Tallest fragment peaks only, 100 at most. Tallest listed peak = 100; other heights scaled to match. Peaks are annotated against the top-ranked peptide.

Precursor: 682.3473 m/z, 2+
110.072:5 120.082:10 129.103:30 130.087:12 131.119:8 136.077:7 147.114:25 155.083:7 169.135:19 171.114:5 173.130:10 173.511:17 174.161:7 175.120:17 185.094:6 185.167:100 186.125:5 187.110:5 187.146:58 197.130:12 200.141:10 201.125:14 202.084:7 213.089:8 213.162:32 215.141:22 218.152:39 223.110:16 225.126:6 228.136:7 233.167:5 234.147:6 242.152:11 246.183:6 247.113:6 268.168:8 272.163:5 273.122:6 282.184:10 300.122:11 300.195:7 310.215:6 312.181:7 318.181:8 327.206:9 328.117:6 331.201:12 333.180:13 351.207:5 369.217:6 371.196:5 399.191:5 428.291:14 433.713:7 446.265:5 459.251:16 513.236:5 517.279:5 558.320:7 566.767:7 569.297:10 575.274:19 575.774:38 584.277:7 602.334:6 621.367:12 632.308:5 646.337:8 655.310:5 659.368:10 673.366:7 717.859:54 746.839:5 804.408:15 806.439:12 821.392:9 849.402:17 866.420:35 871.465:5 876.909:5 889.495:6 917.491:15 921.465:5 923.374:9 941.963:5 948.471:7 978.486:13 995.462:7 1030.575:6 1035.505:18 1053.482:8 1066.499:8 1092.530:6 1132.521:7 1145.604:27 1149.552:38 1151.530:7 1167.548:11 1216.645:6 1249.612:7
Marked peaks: 175.120 = y_1, 312.181 = y_2, 459.251 = y_3, 558.320 = y_4, 659.368 = y_5, 806.439 = y_6, 921.465 = y_7, 978.486 = y_8, 1092.530 = y_9, 1149.552 = y_10, 215.141 = b_2, 272.163 = b_3, 1132.521 = y_10-17, 566.767 = y_10-17(2+), 197.130 = b_2-18, 187.146 = a_2, 110.072 = Imm-H, 120.082 = Imm-F
Call: TLGNGDFTVFHR - near certain
PTMs: none; Formula: C61H90N18O18; Precursor error: +8.8 ppm; Share of listed intensity explained: 21%; Bonds covered: 10 of 11; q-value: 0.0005

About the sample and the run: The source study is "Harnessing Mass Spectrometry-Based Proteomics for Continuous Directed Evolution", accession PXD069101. Material from Saccharomyces cerevisiae was analysed. Experimental condition: method: nano C18 LC, Orbitrap Fusion DDA, label-free. The enzyme used for digestion was trypsin. Dissociation method: HCD.